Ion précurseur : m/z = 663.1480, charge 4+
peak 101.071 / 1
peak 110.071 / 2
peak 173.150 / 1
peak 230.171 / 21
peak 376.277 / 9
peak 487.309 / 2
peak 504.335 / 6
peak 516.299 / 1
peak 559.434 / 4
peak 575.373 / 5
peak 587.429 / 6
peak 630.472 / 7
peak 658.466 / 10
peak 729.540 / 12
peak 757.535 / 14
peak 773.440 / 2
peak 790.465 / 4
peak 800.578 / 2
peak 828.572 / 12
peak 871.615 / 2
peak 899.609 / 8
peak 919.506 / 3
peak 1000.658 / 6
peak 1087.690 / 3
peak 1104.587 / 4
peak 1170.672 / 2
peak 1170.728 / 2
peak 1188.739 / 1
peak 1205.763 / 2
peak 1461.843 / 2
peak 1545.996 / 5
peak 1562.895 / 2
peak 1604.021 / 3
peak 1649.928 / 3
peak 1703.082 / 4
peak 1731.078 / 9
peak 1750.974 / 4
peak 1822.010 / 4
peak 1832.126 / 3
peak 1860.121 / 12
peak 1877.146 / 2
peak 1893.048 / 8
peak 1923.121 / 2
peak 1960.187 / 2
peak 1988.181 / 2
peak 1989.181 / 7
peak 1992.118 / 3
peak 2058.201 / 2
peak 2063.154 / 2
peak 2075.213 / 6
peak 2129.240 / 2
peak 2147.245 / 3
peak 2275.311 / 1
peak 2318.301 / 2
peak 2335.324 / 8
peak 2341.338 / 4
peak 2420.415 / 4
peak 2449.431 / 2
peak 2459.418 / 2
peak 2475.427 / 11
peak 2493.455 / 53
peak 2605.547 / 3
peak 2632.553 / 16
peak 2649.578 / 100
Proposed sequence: [+229.1629]-K[+229.1629]AVAATSTK[+229.1629]GQEQSAQK[+229.1629]
Match confidence: almost certain
Molecular formula: C103[13C]16H205N27[15N]4O35 | Theoretical neutral mass: 2648.5633 Da | Precursor mass error: -0.1 ppm | Explained intensity: 71% | Backbone bonds with an ion: 15 of 16 | Source protein: SEC23-interacting protein (SEC23IP, Q9Y6Y8) | Stretches of unproven order: G10-Q11
Fragment ions: immonium Q (101.071); whole tag (230.171); y1 (376.277); y2-NH3 (487.309); y2 (504.335); a1 (559.434); y3 (575.373); b1 (587.429); a2 (630.472); b2 (658.466); a3 (729.540); b3 (757.535); y5-NH3 (773.440); y5 (790.465); a4 (800.578); b4 (828.572); a5 (871.615); b5 (899.609); y6 (919.506); b6 (1000.658); b7 (1087.690); y8 (1104.587); b8-H2O (1170.728); b8 (1188.739); y9 (1461.843); b9 (1545.996); y10 (1562.895); y11 (1649.928); a11 (1703.082); b11 (1731.078); y12 (1750.974); y13 (1822.010); a12 (1832.126); b12 (1860.121); y14 (1893.048); a13 (1960.187); b13 (1988.181); y15 (1992.118); b14-NH3 (2058.201); y16 (2063.154); b14 (2075.213); parent (2649.578)

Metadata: Sample species: Homo sapiens. Sample details: strain: iPSC line with NKX2-1 GFP and SFTPC tdTomato reporters; material: iPSC-derived alveolar epithelial type 2 cells; genotype: doxycycline-inducible KRAS G12D in AAVS1; extract: whole proteome; tmt mix: doxycycline vs vehicle. Digestion: trypsin. Acquired on Q Exactive HF-X. Charge deconvolution was applied to those fragments whose charge was readable.